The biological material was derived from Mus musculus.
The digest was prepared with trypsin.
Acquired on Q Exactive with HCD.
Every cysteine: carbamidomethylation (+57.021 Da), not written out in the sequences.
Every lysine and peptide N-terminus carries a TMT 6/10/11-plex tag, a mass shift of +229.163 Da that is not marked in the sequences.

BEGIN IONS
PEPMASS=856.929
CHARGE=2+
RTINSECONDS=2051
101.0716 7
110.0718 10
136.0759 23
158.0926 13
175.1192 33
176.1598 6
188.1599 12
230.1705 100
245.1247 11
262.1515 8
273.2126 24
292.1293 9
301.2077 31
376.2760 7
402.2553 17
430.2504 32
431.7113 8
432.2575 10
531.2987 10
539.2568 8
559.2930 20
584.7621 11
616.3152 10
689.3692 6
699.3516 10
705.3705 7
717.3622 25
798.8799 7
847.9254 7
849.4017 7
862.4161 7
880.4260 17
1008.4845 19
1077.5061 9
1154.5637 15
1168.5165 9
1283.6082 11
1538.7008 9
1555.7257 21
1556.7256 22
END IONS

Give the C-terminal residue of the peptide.
That is arginine (R).

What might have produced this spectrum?
1. AEEGTYQCIAVSR, probability 0.99

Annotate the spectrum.
imm(Q) = 101.0716 | imm(Y) = 136.0759 | y(1)-NH3+ = 158.0926 | y(1)+ = 175.1192 | whole tag = 230.1705 | y(2)-NH3+ = 245.1247 | y(2)+ = 262.1515 | a(1)+ = 273.2126 | internal YQ = 292.1293 | b(1)+ = 301.2077 | a(2)+ = 402.2553 | b(2)+ = 430.2504 | y(4)+ = 432.2575 | a(3)+ = 531.2987 | b(3)+ = 559.2930 | b(4)+ = 616.3152 | a(5)+ = 689.3692 | b(5)-H2O+ = 699.3516 | y(6)+ = 705.3705 | b(5)+ = 717.3622 | p-H2O++ = 847.9254 | b(6)-H2O+ = 862.4161 | b(6)+ = 880.4260 | b(7)+ = 1008.4845 | y(10)+ = 1154.5637 | b(8)+ = 1168.5165 | y(11)+ = 1283.6082